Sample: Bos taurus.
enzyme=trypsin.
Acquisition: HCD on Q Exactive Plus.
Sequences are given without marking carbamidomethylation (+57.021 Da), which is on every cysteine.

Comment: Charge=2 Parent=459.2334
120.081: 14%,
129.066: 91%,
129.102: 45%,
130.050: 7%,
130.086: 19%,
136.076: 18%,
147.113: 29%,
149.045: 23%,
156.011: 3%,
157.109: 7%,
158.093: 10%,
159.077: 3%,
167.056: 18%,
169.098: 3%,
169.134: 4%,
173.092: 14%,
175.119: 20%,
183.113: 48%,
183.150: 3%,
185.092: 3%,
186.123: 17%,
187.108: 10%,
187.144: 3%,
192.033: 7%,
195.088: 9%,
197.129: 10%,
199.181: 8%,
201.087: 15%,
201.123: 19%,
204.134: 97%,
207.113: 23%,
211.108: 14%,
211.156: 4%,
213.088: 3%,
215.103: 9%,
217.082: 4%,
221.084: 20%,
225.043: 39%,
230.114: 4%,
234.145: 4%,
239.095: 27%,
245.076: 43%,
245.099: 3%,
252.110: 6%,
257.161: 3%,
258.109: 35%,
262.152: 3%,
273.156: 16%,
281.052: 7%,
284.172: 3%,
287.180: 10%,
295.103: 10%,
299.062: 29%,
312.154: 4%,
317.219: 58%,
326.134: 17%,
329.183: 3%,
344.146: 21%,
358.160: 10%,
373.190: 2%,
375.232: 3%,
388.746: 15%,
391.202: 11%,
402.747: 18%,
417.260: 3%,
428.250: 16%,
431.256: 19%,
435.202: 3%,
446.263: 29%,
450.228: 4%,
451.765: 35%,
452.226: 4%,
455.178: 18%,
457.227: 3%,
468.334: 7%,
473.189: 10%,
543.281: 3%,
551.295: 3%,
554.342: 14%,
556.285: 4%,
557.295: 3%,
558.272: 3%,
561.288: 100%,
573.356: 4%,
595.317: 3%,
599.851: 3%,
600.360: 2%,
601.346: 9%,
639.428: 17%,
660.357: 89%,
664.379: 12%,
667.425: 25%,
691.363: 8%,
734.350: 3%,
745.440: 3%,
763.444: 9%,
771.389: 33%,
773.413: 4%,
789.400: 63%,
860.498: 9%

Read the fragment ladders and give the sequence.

The neutral mass of the precursor (m/z 459.2334, 2+) is 916.452 Da.

Beginning at water plus a proton (19.018), read the y ions from the C-terminus:
y1 147.113: +128.095 = K
y2 204.134: +57.021 = G
y3 317.219: +113.085 = L/I
y4 446.263: +129.044 = E
y5 561.288: +115.025 = D
y6 660.357: +99.069 = V
y7 789.400: +129.043 = E
Step from the final y ion to the whole peptide (MH+): 128.06 = a gap that may be Q, or A + G (this step gives no order)

Beginning at a proton (1.007), read the b ions from the N-terminus:
b? 129.066: +128.059 = a gap that may be Q, or A + G (this step gives no order)
b? 258.109: +129.043 = E

The steps fix <gap 128.059>EVDELGK, where a mass stands for residues that they leave open. L is written for L/I.

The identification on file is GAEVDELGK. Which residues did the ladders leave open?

128.059 = GA (calculated 128.059)
Total: 916.450 Da calculated, 916.452 Da from the precursor.

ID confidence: secure, 99%
Peaks accounted for: 561.288 [y5] | 204.134 [y2] | 129.066 [b2] | 660.357 [y6] | 789.400 [y7] | 317.219 [y3] | 129.102 [y1-H2O] | 245.076 [DE internal] | 258.109 [b3] | 771.389 [y7-H2O] | 446.263 [y4] | 147.113 [y1] | 344.146 [EVD internal] | 130.086 [y1-NH3] | 326.134 [EVD-H2O internal] | 186.123 [y2-H2O] | 428.250 [y4-H2O] | 201.087 [AE internal] | 173.092 [AE-CO internal] | 187.108 [y2-NH3] | 473.189 [EVDE internal] | 358.160 [DEL internal] | 215.103 [VD internal] | 217.082 [DE-CO internal] | 450.228 [parent-H2O++] | 230.114 [a3] | 457.227 [VDEL internal] | 543.281 [y5-H2O]